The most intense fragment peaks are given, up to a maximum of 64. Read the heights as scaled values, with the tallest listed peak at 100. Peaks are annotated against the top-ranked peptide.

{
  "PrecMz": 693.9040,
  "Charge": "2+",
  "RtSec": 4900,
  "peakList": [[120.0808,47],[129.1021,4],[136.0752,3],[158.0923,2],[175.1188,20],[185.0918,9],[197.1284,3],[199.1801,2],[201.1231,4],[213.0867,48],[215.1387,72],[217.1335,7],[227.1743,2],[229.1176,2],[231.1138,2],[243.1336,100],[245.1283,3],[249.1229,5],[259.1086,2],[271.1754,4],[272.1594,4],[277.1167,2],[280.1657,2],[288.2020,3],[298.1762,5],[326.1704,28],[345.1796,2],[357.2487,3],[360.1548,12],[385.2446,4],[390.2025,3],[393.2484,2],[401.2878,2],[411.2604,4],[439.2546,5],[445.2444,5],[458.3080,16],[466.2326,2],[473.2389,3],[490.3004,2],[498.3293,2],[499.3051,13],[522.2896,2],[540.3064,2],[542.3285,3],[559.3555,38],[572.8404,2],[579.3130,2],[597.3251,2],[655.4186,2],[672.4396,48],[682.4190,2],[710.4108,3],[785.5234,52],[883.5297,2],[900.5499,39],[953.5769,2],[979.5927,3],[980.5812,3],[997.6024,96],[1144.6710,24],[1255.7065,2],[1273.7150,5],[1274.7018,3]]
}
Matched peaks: imm(F) (120.0808); y1-NH3 (158.0923); y1 (175.1188); int PD-CO (185.0918); int IL-CO (199.1801); int DI-CO (201.1231); int PD (213.0867); a2 (215.1387); int FP-CO (217.1335); int IL (227.1743); int DI (229.1176); b2 (243.1336); int FP (245.1283); int EF-CO (249.1229); int EF-H2O (259.1086); y2-NH3 (271.1754); int LTG (272.1594); int EF (277.1167); y2 (288.2020); int PDI (326.1704); int FPD (360.1548); int ILTG (385.2446); b3 (390.2025); y3 (401.2878); int PDIL (439.2546); y4 (458.3080); int FPDI (473.2389); y9-H2O^2+ (490.3004); y9^2+ (499.3051); y5-NH3 (542.3285); y5 (559.3555); y10^2+ (572.8404); int PDILTG (597.3251); y6-NH3 (655.4186); y6 (672.4396); y7 (785.5234); y8-NH3 (883.5297); y8 (900.5499); y9-H2O (979.5927); y9-NH3 (980.5812); y9 (997.6024); y10 (1144.6710); y11-H2O (1255.7065); y11 (1273.7150)
Best candidate: IEFPDILTGLLR
Probability correct: 99%
Modified residues: none | Chemical formula: C65H107N15O18 | Calculated monoisotopic mass: 1385.7919 Da | Precursor mass error: +1.1 ppm | Matched intensity: 93% | Cleavages seen: 11 of 11 | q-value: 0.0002 | Protein match: Uncharacterized protein (TDE_1941, Q73LC4) | Protein positions: 451-462 | Species: Treponema denticola | Measured neutral mass: 1385.793 Da | Residues whose order the peaks leave open: none

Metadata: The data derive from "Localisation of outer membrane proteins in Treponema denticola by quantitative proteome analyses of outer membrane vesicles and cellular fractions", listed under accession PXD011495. Biological source: Treponema denticola ATCC 35405. Conditions of this sample: strain: ATCC 35405. Proteins were digested with trypsin. Acquired on Q Exactive.